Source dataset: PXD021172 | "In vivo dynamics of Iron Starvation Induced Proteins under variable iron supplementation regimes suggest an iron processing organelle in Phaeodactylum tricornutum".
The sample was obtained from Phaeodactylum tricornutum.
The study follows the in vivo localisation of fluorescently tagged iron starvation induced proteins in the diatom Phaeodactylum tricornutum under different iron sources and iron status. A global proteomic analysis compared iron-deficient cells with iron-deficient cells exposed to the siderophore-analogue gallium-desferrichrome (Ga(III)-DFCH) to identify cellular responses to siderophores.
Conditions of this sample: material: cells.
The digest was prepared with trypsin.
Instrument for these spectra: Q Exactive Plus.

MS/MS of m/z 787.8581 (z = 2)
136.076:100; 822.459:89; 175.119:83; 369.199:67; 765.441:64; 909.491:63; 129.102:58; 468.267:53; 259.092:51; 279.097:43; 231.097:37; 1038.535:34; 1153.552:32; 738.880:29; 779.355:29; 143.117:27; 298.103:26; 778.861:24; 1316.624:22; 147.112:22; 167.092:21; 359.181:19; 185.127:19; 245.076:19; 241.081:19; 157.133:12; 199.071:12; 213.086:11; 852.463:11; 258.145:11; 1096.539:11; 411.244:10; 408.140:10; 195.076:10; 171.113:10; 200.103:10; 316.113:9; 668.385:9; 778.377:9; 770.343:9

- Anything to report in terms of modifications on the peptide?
  Yes. Reportable: carbamidomethylation on H12.

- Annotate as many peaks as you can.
    175.12 y1
  369.20 y2
  468.27 y3
  668.39 y5
  765.44 y6
  822.46 y7
  909.49 y8
  1038.54 y9
  1153.55 y10
  1316.62 y11
  259.09 b2
  241.08 b2-18
  231.10 a2
  245.08 internal-DE
  279.10 internal-YD
  408.14 internal-EYD
  136.08 imm. Y

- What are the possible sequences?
  EEYDESGPSIVH(+57.02)R, 90%

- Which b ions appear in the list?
  b2.

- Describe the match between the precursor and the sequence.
  From the calculated m/z, 787.8577, an error of +0.5 ppm follows.

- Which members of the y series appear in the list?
  y1, y2, y3, y5, y6, y7, y8, y9, y10 and y11.

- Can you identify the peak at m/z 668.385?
  m/z 668.385 is assigned as y5, that is, the last 5 residues (SIVHR), charge 1+.